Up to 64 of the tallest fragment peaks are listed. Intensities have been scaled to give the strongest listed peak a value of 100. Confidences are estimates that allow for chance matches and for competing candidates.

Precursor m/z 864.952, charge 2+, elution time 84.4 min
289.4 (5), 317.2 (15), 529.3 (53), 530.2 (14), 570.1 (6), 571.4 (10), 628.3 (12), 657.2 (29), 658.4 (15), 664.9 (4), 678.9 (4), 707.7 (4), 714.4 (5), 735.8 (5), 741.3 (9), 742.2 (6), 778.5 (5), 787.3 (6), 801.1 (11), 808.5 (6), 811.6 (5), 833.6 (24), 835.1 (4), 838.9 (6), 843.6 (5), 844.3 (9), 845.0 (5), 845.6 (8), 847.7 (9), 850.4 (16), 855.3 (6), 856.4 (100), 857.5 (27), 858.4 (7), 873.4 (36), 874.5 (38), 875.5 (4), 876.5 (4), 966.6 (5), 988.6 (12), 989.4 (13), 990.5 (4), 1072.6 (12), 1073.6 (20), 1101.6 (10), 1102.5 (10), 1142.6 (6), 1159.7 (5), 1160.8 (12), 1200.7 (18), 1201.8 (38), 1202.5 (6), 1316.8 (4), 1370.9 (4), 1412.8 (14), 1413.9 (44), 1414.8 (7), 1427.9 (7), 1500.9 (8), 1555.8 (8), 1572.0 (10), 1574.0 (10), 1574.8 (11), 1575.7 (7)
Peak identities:
317.2  b1
529.3  b3
530.2  b3 M+1
628.3  b4
657.2  y7
658.4  y7 M+1
741.3  b5
855.3  y9-H2O
873.4  y9
988.6  y10
1072.6  b8
1101.6  y11
1159.7  b9
1200.7  y12
1412.8  y14
Peptide: [TMT6plex]-SPDVLDSESPAVAGR
Assignment confidence: 99%
Other possibilities: none
PTMs: a TMT 6/10/11-plex tag on the N-terminus | Intensity explained: 31% | Bonds covered: 7 of 14 | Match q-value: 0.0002 | Protein match: Uncharacterized protein (PAPYR_10876, A0ABQ8UC81) | Location: 712-726 | Protein's organism: Paratrimastix pyriformis

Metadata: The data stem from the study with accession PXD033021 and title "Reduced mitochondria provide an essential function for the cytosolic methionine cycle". The sample was sourced from Paratrimastix pyriformis. The enzyme used for digestion was trypsin. MS instrument: Orbitrap Fusion | fragmentation: CID. Fragments were measured at unit resolution, so match them within 0.5 m/z.